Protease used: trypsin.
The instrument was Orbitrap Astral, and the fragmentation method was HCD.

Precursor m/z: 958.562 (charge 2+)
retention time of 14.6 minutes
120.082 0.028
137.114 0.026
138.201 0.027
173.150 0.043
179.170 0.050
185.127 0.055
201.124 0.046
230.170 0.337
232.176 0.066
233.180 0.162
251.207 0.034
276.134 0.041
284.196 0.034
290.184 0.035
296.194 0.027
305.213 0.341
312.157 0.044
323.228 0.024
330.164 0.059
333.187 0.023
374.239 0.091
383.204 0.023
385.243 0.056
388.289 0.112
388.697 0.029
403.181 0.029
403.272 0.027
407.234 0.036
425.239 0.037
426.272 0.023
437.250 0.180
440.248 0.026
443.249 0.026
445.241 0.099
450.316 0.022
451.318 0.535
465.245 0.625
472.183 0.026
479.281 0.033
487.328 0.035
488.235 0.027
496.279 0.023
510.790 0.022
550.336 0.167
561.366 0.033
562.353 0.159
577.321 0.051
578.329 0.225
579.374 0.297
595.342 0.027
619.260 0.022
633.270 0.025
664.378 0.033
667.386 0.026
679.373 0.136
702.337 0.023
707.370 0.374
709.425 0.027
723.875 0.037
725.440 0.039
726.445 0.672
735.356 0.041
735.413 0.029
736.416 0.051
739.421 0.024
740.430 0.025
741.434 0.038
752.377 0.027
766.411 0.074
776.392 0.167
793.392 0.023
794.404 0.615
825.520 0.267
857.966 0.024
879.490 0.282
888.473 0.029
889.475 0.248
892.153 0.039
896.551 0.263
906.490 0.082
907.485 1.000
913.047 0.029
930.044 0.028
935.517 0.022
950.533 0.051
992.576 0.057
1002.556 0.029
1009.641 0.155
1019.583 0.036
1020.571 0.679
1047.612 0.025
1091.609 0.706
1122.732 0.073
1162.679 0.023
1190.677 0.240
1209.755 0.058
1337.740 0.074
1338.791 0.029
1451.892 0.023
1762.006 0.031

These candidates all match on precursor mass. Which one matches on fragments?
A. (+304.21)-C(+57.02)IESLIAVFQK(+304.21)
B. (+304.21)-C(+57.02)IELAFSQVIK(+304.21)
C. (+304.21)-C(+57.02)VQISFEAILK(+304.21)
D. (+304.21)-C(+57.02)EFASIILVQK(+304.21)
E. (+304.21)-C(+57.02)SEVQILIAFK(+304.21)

A, namely (+304.21)-C(+57.02)IESLIAVFQK(+304.21). Ion types: b and y; matched: 19 for A, 8 for B, 4 for C, 6 for D and 4 for E.

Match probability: 99%
Ion assignments: 120.082 = imm F, 185.127 = internal IA, 201.124 = internal SL, 276.134 = internal FQ, 284.196 = internal IAV, 305.213 = tag ion, 312.157 = internal IES-H2O, 330.164 = internal IES, 385.243 = internal SLIA, 437.250 = a1, 443.249 = internal IESL, 451.318 = y1, 465.245 = b1, 550.336 = a2, 561.366 = y2-H2O, 562.353 = y2-NH3, 578.329 = b2, 579.374 = y2, 679.373 = a3, 707.370 = b3, 709.425 = y3-NH3, 726.445 = y3, 766.411 = a4, 776.392 = b4-H2O, 794.404 = b4, 825.520 = y4, 879.490 = a5, 889.475 = b5-H2O, 896.551 = y5, 907.485 = b5, 992.576 = a6, 1002.556 = b6-H2O, 1009.641 = y6, 1020.571 = b6, 1091.609 = b7, 1122.732 = y7, 1162.679 = a8, 1190.677 = b8, 1209.755 = y8, 1337.740 = b9, 1338.791 = y9, 1451.892 = y10